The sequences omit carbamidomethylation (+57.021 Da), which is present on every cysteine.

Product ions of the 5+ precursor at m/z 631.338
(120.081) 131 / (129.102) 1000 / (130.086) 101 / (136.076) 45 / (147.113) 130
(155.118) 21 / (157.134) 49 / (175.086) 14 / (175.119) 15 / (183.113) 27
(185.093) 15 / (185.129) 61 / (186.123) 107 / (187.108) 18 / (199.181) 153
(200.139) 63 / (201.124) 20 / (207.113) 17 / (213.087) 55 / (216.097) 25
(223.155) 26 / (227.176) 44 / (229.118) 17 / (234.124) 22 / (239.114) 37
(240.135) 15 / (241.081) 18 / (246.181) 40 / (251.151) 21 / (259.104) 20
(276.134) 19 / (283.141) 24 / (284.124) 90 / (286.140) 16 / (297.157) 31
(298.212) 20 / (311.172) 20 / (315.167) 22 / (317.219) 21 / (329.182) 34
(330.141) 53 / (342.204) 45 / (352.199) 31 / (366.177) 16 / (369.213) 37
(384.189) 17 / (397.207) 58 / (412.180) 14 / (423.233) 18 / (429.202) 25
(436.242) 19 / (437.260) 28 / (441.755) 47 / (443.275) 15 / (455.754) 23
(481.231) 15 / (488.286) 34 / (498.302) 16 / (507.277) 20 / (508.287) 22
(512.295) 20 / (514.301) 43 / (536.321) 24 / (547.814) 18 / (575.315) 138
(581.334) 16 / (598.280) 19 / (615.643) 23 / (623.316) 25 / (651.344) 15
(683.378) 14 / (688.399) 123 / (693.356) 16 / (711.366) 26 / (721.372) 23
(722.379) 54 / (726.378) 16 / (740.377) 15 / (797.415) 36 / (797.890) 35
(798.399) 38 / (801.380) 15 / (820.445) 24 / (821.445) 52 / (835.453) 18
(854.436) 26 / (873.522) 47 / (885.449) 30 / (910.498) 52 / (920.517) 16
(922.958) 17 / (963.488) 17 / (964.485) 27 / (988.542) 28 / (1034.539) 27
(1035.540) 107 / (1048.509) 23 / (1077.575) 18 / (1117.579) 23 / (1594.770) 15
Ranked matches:
1) AKEGKPDAIIALTHIDSFQEDGKISGNAVK - 99%
Modified residues: none
Elemental formula: C138H226N38O46
Intensity explained: 63%
Backbone bonds with an ion: 21 of 29
Protein's organism: Treponema denticola
Stretches of unproven order: A1-K2, G4-K5, P6-D7, L12-T13, S17-Q19, G22-K23, G26-N27
Fragment annotation: 120.08 = immonium F; 129.10 = y1-H2O; 130.09 = y1-NH3; 147.11 = y1; 183.11 = b2-NH3; 185.09 = b4-NH3²⁺; 200.14 = b2; 246.18 = y2; 259.10 = int(SGN); 284.12 = int(PDA); 297.16 = int(KEG-H2O); 298.21 = int(AII); 311.17 = b3-H2O; 315.17 = int(KEG); 317.22 = y3; 329.18 = b3; 330.14 = int(SGNA); 352.20 = int(LTH); 366.18 = int(HID); 397.21 = int(PDAI); 423.23 = int(ALTH); 437.26 = y9²⁺; 455.75 = b9²⁺; 488.29 = y5; 512.30 = b10²⁺; 514.30 = b5; 547.81 = b11²⁺; 575.32 = y6; 615.64 = y17³⁺; 688.40 = y7; 722.38 = b20³⁺; 726.38 = b7; 740.38 = y14²⁺; 797.42 = b8; 797.89 = y15²⁺; 798.40 = y15²⁺ 13C; 854.44 = y16²⁺; 873.52 = y9; 910.50 = b9; 922.96 = y17²⁺; 964.49 = y18-H2O²⁺; 988.54 = y10; 1117.58 = y11; 1594.77 = y15

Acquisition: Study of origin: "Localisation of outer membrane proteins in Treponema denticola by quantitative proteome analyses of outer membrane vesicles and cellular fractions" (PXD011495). Sample source (organism): Treponema denticola ATCC 35405. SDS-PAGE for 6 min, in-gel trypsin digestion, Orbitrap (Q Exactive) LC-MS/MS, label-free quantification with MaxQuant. Recorded for this sample: strain: ATCC 35405. Proteins were digested with trypsin. Recorded on Q Exactive.